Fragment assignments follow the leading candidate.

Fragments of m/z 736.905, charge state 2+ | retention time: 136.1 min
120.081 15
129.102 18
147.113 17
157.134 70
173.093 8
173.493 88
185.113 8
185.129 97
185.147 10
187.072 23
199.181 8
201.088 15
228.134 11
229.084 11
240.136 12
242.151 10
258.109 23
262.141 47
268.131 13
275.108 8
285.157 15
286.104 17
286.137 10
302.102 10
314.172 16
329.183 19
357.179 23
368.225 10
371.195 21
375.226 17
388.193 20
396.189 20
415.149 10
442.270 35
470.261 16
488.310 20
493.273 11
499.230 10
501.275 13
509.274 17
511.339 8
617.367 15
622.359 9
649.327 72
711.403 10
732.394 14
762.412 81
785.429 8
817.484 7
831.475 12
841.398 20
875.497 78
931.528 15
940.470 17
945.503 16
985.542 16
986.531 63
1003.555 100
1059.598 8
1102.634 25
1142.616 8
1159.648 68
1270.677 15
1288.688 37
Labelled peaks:
  147.113 y1
  262.141 y2
  375.226 y3
  488.310 y4
  649.327 y5
  762.412 y6
  875.497 y7
  1003.555 y8
  1102.634 y9
  1159.648 y10
  1288.688 y11
  185.129 b2
  314.172 b3
  371.195 b4
  470.261 b5
  711.403 b7
  129.102 y1-H2O
  985.542 y8-H2O
  986.531 y8-NH3
  493.273 y8-H2O(2+)
  1142.616 y10-NH3
  1270.677 y11-H2O
  157.134 a2
  442.270 a5
  173.093 internal AE-CO
  187.072 internal EG
  201.088 internal AE
  228.134 internal VQ
  242.151 internal QL
  258.109 internal AEG
  275.108 internal LC[Carboxymethyl]
  285.157 internal GVQ
  357.179 internal AEGV
  388.193 internal LLC[Carboxymethyl]
  501.275 internal LLC[Carboxymethyl]L
Leading candidate: LAEGVQLLC[Carboxymethyl]LIDK 0.99
Formula: C65H113N15O21S; Bonds covered: 11 of 12; Measured neutral mass: 1471.795 Da

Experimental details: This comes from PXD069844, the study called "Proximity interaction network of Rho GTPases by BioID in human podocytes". The analysed material came from Homo sapiens. The sample: material: immortalized podocytes, streptavidin pulldown; treatment: BioID bait Cdc42; genotype: wild type. The digest was prepared with trypsin. What were the spectra measured on? Orbitrap Fusion.